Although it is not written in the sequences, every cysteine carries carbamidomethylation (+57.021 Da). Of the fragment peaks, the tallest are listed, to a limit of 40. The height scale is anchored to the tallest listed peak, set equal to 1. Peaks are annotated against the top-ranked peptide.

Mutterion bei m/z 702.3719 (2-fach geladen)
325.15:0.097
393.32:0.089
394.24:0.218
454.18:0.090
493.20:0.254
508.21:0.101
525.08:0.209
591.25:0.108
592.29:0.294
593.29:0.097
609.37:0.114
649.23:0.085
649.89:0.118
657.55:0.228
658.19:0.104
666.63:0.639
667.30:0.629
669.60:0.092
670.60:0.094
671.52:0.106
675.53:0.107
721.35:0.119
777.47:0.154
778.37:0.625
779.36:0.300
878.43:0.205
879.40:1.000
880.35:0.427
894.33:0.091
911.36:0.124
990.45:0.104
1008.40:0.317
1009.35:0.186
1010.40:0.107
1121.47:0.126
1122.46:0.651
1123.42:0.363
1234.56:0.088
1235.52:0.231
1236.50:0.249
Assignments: 394.24 y3 +NEK[+4.0251] | 493.20 y4 +V | 592.29 y5 +V | 721.35 y6 +E | 778.37 y7 +G | 879.40 y8 +T | 1008.40 y9 +E | 1122.46 y10 +N | 666.63 y12^2+ +PL | 525.08 b5 | 911.36 b9 | 990.45 y9-H2O | 508.21 b5-NH3 | 894.33 b9-NH3 | 1236.50 b12-NH3 | 1235.52 y11 or b12-H2O | 593.29 y5 13C | 779.36 y7 13C | 880.35 y8 13C | 1009.35 y9 13C | 1123.42 y10 13C
Candidates, best first:
#1 APLNETGEVVNEK[+4.0251]	99%
Calculated mass: 1402.7242 Da
Bonds covered: 9 of 12
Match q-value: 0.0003
Protein match: Serine/threonine-protein kinase ATR (ATR, Q13535)
Protein's organism: Homo sapiens
Observed mass: 1402.729 Da

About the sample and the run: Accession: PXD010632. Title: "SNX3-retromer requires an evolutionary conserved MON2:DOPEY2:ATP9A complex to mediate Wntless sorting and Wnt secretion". Material from Homo sapiens was analysed. Conditions of this sample: strain: RPE-1; material: cell lysate; extract: GFP nanotrap immunoprecipitation; silac channels: GFP (light), GFP-SNX3 (medium), GFP-SNX12 (heavy). Proteins were cut into peptides with trypsin. Fragment spectra were generated by CID and measured on LTQ Orbitrap Velos. Expect fragment mass errors of up to 0.5 m/z.